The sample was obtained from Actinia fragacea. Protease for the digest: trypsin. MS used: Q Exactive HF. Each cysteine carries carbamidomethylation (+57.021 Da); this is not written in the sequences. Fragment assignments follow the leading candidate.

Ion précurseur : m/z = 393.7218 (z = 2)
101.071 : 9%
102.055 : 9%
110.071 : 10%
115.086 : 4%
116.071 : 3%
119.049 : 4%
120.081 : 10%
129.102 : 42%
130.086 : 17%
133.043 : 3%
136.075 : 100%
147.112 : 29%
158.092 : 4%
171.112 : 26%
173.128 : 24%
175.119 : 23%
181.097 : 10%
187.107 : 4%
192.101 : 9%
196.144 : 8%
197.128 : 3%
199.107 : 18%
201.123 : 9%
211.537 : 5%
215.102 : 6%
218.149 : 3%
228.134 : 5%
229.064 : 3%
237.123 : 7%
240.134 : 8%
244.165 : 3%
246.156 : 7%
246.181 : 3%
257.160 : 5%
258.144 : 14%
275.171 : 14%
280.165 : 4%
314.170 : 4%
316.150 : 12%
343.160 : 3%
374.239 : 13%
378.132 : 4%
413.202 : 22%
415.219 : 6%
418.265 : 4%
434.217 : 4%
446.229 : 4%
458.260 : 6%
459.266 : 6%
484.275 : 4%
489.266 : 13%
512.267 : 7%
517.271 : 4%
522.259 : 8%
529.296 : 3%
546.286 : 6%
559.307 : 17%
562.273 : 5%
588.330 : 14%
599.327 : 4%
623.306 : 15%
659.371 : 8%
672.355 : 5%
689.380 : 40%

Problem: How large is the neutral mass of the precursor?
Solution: 785.429 Da [(m/z − 1.00728) × 2].

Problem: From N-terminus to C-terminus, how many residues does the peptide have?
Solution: 7 residues in total.

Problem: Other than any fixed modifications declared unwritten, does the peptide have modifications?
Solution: Negative.

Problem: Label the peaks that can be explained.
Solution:
147.112: y_1 +K
275.171: y_2 +Q
374.239: y_3 +V
489.266: y_4 +D
588.330: y_5 +V
689.380: y_6 +T
199.107: b_2 +PT
413.202: b_4 +VD
512.267: b_5 +V
129.102: y_1-H2O
130.086: y_1-NH3
257.160: y_2-H2O
258.144: y_2-NH3
672.355: y_6-NH3
181.097: b_2-H2O
280.165: b_3-H2O
623.306: b_6-NH3
171.112: a_2
484.275: a_5
314.170: int VDV
316.150: int TVD
343.160: int DVQ
415.219: int TVDV
101.071: Q immonium

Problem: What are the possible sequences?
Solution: PTVDVQK
Confidence: secure, 99%
Other candidates: none in contention